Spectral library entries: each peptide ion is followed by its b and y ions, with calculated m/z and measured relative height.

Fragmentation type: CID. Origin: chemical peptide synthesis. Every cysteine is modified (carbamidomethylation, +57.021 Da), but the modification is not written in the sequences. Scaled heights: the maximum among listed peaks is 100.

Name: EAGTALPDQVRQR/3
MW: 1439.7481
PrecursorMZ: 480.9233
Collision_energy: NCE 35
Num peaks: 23
175.119 1 y1
201.087 1 b2
230.143 1 y3(2+)
258.108 1 b3
279.677 1 y4(2+)
303.178 1 y2
343.706 1 y5(2+)
359.156 1 b4
401.220 1 y6(2+)
430.193 1 b5
449.746 100 y7(2+)
506.288 85 y8(2+)
541.807 57 y9(2+)
543.277 2 b6
558.347 1 y4
569.796 1 b11(2+)
592.331 2 y10(2+)
620.841 9 y11(2+)
633.826 1 b12(2+)
640.330 1 b7
656.360 1 y12(2+)
686.406 1 y5
755.357 1 b8

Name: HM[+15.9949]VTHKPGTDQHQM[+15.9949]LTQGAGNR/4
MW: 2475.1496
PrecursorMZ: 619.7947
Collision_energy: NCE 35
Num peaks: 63
175.119 1 y1
192.589 1 b3(2+)
209.114 1 y4(2+)
243.112 1 b4(2+)
283.146 1 b7(3+)
285.102 4 b2
289.162 1 y2
302.153 1 b8(3+)
311.642 1 b5(2+)
335.836 1 b9(3+)
346.183 3 y3
352.178 1 y7(2+)
374.178 1 b10(3+)
375.689 36 b6(2+)
384.170 1 b3
410.200 1 y11(3+)
416.865 2 b11(3+)
417.220 2 y4
424.216 2 b7(2+)
452.727 1 b8(2+)
452.886 1 y12(3+)
474.242 12 y5
482.237 2 y9(2+)
485.218 2 b4
503.250 1 b9(2+)
505.237 6 b13(3+)
524.911 1 y14(3+)
546.267 5 y10(2+)
554.249 11 b14(3+)
560.764 41 b10(2+)
576.269 43 y16(3+)
591.943 12 b15(3+)
602.300 19 y6
614.796 2 y11(2+)
622.277 1 b5
624.793 2 b11(2+)
664.654 1 y18(3+)
668.312 4 b17(3+)
678.826 23 y12(2+)
687.319 6 b18(3+)
693.323 15 b12(2+)
698.336 2 y19(3+)
703.348 9 y7
730.006 2 b20(3+)
731.359 12 y20(3+)
736.339 1 y13(2+)
750.372 15 b6
780.371 17 y21(3+)
786.863 4 y14(2+)
815.374 3 y15(2+)
816.432 5 y8
830.870 1 b14(2+)
863.900 100 y16(2+)
887.412 1 b15(2+)
904.446 1 b8
927.947 1 y17(2+)
963.468 3 y9
996.477 2 y18(2+)
1001.965 1 b17(2+)
1091.526 1 y10
1094.505 1 b20(2+)
1248.579 1 b11
1356.644 1 y12

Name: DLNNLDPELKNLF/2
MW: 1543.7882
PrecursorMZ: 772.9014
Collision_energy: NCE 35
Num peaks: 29
229.118 1 b2
279.170 1 y2
343.161 1 b3
382.221 1 y6(2+)
393.213 1 y3
430.747 1 y7(2+)
457.204 3 b4
488.261 1 y8(2+)
521.308 7 y4
570.288 12 b5
576.798 2 b10(2+)
601.824 1 y10(2+)
633.820 20 b11(2+)
634.392 20 y5
658.846 3 y11(2+)
685.315 13 b6
690.362 100 b12(2+)
715.388 1 y12(2+)
782.368 1 b7
860.488 20 y7
911.411 3 b8
975.515 12 y8
1024.495 8 b9
1088.599 2 y9
1152.589 5 b10
1202.642 1 y10
1266.632 6 b11
1316.684 1 y11
1379.717 1 b12

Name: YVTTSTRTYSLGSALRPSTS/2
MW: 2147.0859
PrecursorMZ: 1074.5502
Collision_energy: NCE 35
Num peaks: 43
364.187 2 b3
391.182 6 y4
465.234 1 b4
538.291 1 y11(2+)
547.283 7 y5
552.266 1 b5
637.325 1 b11(2+)
653.314 1 b6
660.367 4 y6
665.836 1 b12(2+)
670.346 1 y13(2+)
709.352 1 b13(2+)
731.405 11 y7
744.870 2 b14(2+)
748.397 5 y14(2+)
798.921 8 y15(2+)
801.412 2 b15(2+)
809.415 15 b7
818.437 8 y8
842.437 7 y16(2+)
875.458 30 y9
879.463 100 b16(2+)
892.961 12 y17(2+)
910.463 5 b8
927.989 3 b17(2+)
943.484 6 y18(2+)
971.505 12 b18(2+)
988.542 17 y10
993.019 5 y19(2+)
1022.029 46 b19(2+)
1075.574 1 y11
1160.558 8 b10
1238.638 23 y12
1273.642 16 b11
1330.664 6 b12
1339.685 32 y13
1417.696 7 b13
1488.733 11 b14
1495.786 1 y14
1596.834 1 y15
1601.817 14 b15
1683.866 1 y16
1757.918 1 b16

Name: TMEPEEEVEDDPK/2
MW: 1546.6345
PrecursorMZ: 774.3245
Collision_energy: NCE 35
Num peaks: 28
233.095 5 b2
244.166 6 y2
351.669 1 y6(2+)
359.193 3 y3
362.138 16 b3
459.191 1 b4
474.219 4 y4
480.711 1 y8(2+)
545.233 1 y9(2+)
588.233 2 b5
593.759 32 y10(2+)
603.262 12 y5
658.280 24 y11(2+)
702.330 8 y6
717.276 4 b6
723.801 2 y12(2+)
831.373 7 y7
846.319 3 b7
945.387 4 b8
960.416 4 y8
1074.430 2 b9
1089.458 2 y9
1186.511 100 y10
1189.457 5 b10
1304.484 14 b11
1315.554 22 y11
1401.536 1 b12
1446.594 1 y12

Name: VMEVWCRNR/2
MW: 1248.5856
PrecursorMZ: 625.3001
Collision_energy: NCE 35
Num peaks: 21
175.119 1 y1
231.116 14 b2
289.162 8 y2
303.150 2 y4(2+)
360.159 30 b3
396.190 10 y5(2+)
445.724 100 y6(2+)
459.227 9 b4
481.223 2 b7(2+)
510.246 12 y7(2+)
538.244 5 b8(2+)
575.766 18 y8(2+)
605.294 16 y4
645.307 5 b5
791.373 12 y5
805.337 5 b6
890.441 4 y6
961.438 12 b7
1019.484 2 y7
1075.481 21 b8
1150.524 1 y8

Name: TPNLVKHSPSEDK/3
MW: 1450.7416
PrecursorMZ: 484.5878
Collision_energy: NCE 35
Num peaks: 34
147.113 8 y1
199.108 16 b2
239.611 1 y4(2+)
262.140 66 y2
288.137 13 y5(2+)
313.151 3 b3
327.203 5 b6(2+)
331.653 14 y6(2+)
391.182 30 y3
395.732 12 b7(2+)
400.183 34 y7(2+)
426.235 16 b4
439.248 48 b8(2+)
464.230 73 y8(2+)
487.775 2 b9(2+)
513.764 16 y9(2+)
525.303 20 b5
531.291 2 b10(2+)
570.306 23 y10(2+)
575.267 70 y5
595.812 100 b11(2+)
627.328 80 y11(2+)
653.325 77 b12(2+)
653.398 77 b6
662.299 53 y6
675.854 33 y12(2+)
790.457 1 b7
799.358 12 y7
877.489 4 b8
927.453 2 y8
974.542 1 b9
1026.521 1 y9
1061.574 1 b10
1190.616 1 b11